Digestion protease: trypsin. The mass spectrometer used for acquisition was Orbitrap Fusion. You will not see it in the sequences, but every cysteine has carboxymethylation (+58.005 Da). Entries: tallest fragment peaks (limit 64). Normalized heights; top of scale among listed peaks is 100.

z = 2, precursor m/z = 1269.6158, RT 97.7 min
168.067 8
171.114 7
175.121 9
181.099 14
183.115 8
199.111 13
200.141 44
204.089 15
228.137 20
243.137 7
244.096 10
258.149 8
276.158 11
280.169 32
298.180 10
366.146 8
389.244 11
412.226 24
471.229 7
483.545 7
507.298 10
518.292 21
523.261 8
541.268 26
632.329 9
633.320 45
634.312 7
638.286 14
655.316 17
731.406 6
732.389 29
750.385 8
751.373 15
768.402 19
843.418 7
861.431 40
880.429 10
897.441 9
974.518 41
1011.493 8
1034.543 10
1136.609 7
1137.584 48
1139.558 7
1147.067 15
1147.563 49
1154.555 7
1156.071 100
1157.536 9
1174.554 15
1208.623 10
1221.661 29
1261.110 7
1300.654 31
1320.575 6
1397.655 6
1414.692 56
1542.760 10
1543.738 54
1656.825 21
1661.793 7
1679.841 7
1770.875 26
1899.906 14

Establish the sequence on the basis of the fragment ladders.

Charge 2+ and m/z 1269.6158 put the neutral mass of the precursor at 2537.217 Da.

y ladder (C-terminus first), start = water + proton (19.018):
y2 276.158: +257.140 = a gap that fits E + K, or R + T (order open)
y3 389.244: +113.086 = L/I
y4 518.292: +129.048 = E
y5 633.320: +115.028 = a mass that would fit D
y6 732.389: +99.069 = V
y7 861.431: +129.042 = E
y8 974.518: +113.087 = L/I
y9 1137.584: +163.066 = Y
y10 1300.654: +163.070 = Y
y11 1414.692: +114.038 = N
y12 1543.738: +129.046 = E
y13 1656.825: +113.087 = L/I
y14 1770.875: +114.050 = N
y15 1899.906: +129.031 = E
Step from the final y ion to the whole peptide (MH+): 638.32 = residues left unassigned

The b-ion series, read from the N-terminus, with a start of 1.007 (one proton):
b2 228.137: +227.130 = a gap that fits A + R, or L/I + N, or Q + V (order open)
b? 768.402: +540.265 = residues left unassigned

The complement of y 1899.906 lies 411.19 from b 228.137: residues left unassigned

What the steps support is {227.130}{411.19}ENLENYYLEV{115.028}EL{257.140}; they leave the rest open. Each L may be isoleucine.

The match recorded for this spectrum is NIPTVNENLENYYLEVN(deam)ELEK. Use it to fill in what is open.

227.130: NI, 227.127 by calculation
411.19: PTVN, 411.212 by calculation
115.028: N(deam), 115.027 by calculation
257.140: EK, 257.138 by calculation
Peptide mass: 2537.217 Da (calculated).

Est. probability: 0.99
Peak labels:
* 171.114 = int. PT-CO
* 181.099 = int. PT-H2O
* 199.111 = int. PT
* 200.141 = a2
* 228.137 = b2
* 243.137 = int. LE
* 244.096 = int. NE
* 258.149 = y2-H2O
* 276.158 = y2
* 280.169 = int. PTV-H2O
* 298.180 = int. PTV
* 389.244 = y3
* 412.226 = int. PTVN
* 471.229 = int. NENL
* 507.298 = b5-H2O
* 518.292 = y4
* 541.268 = int. PTVNE
* 633.320 = y5
* 655.316 = int. PTVNEN
* 732.389 = y6
* 750.385 = b7-H2O
* 751.373 = b7-NH3
* 768.402 = b7
* 843.418 = y7-H2O
* 861.431 = y7
* 974.518 = y8
* 1137.584 = y9
* 1147.067 = y19-H2O²⁺
* 1147.563 = y19-NH3²⁺
* 1156.071 = y19²⁺
* 1261.110 = parent-NH3²⁺
* 1300.654 = y10
* 1397.655 = y11-NH3
* 1414.692 = y11
* 1543.738 = y12
* 1656.825 = y13
* 1770.875 = y14
* 1899.906 = y15